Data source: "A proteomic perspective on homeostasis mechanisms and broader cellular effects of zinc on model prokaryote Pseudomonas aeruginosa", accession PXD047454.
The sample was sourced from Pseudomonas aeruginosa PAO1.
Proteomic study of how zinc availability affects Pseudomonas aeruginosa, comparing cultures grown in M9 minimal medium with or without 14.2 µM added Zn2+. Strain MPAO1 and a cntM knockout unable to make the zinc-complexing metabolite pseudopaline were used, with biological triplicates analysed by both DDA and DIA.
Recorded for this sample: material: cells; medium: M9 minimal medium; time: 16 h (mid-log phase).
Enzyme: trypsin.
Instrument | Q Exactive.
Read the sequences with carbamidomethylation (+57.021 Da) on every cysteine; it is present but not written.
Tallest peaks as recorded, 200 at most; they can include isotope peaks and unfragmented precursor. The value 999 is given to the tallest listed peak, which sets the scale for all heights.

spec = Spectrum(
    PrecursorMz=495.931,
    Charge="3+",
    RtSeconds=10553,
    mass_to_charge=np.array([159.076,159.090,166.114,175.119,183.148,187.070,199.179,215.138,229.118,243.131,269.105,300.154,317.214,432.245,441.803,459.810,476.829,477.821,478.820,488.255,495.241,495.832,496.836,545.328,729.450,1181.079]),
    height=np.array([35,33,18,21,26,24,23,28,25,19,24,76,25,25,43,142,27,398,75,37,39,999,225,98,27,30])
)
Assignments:
y(3)	317.214
y(4)	432.245
y(5)	545.328
y(7)	729.450
b(2)	187.070
b(3)	300.154
a(2)	159.076
Possible peptides: {"GELEEAQAILDAVK": "fairly confident"}
Monoisotopic mass: 1484.7722 Da | Matched intensity: 12% | Bond coverage: 6 of 13 | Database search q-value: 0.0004 | Protein: Thioredoxin (PA4061, Q9HWW7) | Position in protein: 167-180 | Precursor neutral mass: 1484.771 Da